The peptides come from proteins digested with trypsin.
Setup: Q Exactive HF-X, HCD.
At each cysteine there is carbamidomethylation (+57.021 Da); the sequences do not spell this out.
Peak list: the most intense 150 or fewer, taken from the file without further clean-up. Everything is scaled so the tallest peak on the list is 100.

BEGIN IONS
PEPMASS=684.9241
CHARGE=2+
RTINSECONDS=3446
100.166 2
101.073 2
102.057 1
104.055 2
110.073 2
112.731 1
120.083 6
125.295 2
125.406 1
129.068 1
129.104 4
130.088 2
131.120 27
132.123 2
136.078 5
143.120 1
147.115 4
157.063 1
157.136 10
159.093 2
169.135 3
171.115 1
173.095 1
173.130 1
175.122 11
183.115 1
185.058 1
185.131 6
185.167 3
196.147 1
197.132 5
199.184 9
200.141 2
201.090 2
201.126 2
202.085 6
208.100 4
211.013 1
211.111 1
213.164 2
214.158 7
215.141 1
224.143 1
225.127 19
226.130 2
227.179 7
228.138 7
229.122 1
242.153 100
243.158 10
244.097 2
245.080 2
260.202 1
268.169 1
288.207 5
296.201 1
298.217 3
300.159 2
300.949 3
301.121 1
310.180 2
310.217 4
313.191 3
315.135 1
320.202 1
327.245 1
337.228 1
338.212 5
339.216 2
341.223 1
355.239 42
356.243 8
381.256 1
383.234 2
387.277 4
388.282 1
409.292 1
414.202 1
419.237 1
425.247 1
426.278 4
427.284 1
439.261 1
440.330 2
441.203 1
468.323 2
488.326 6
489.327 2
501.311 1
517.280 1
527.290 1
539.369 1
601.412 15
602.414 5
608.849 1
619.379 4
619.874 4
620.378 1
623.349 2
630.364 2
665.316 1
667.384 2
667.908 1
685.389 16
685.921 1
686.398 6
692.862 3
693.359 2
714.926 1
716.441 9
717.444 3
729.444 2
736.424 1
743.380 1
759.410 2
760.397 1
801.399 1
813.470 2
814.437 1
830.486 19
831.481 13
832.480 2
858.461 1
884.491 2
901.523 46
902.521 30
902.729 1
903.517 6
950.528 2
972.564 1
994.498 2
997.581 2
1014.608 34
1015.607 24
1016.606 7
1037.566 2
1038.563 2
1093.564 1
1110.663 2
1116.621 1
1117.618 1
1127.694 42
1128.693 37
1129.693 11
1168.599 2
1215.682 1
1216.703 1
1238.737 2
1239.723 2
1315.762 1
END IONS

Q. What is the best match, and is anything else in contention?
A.
  LQLLANDLTVIR 99%

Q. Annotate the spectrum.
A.
| m/z | ion |
|---|---|
| 101.073 | immonium Q |
| 173.130 | internal TV-CO |
| 175.122 | y1 |
| 183.115 | internal TV-H2O |
| 185.167 | internal VI-CO |
| 197.132 | internal LT-H2O |
| 199.184 | internal LL-CO |
| 201.126 | internal TV |
| 213.164 | internal VI |
| 214.158 | a2 |
| 215.141 | internal LT |
| 224.143 | b2-H2O |
| 225.127 | b2-NH3 |
| 226.130 | b2-NH3 M+1 |
| 227.179 | internal LL |
| 229.122 | internal DL |
| 242.153 | b2 |
| 243.158 | b2 M+1 |
| 288.207 | y2 |
| 298.217 | internal LLA |
| 301.121 | internal AND |
| 327.245 | a3 |
| 337.228 | b3-H2O |
| 338.212 | b3-NH3 |
| 339.216 | b3-NH3 M+1 |
| 355.239 | b3 |
| 356.243 | b3 M+1 |
| 387.277 | y3 |
| 388.282 | y3 M+1 |
| 414.202 | internal LAND |
| 426.278 | internal QLLA |
| 427.284 | internal QLLA M+1 |
| 440.330 | a4 |
| 468.323 | b4 |
| 488.326 | y4 |
| 489.327 | y4 M+1 |
| 601.412 | y5 |
| 602.414 | y5 M+1 |
| 619.379 | y11-H2O++ |
| 619.874 | y11-NH3++ |
| 620.378 | y11-NH3++ M+1 |
| 716.441 | y6 |
| 717.444 | y6 M+1 |
| 830.486 | y7 |
| 884.491 | y8-NH3 |
| 901.523 | y8 |
| 902.521 | y8 M+1 |
| 903.517 | y8 M+2 |
| 997.581 | y9-NH3 |
| 1014.608 | y9 |
| 1015.607 | y9 M+1 |
| 1016.606 | y9 M+2 |
| 1110.663 | y10-NH3 |
| 1127.694 | y10 |
| 1128.693 | y10 M+1 |
| 1129.693 | y10 M+2 |
| 1238.737 | y11-NH3 |
Likely also present: ALDEPVIVVGSHADILLYK, charge 3, m/z 684.73; its peaks: y1 147.115, b2 185.131, b3 300.159, y2 310.180, y8 972.564, y10 1116.621, y11 1215.682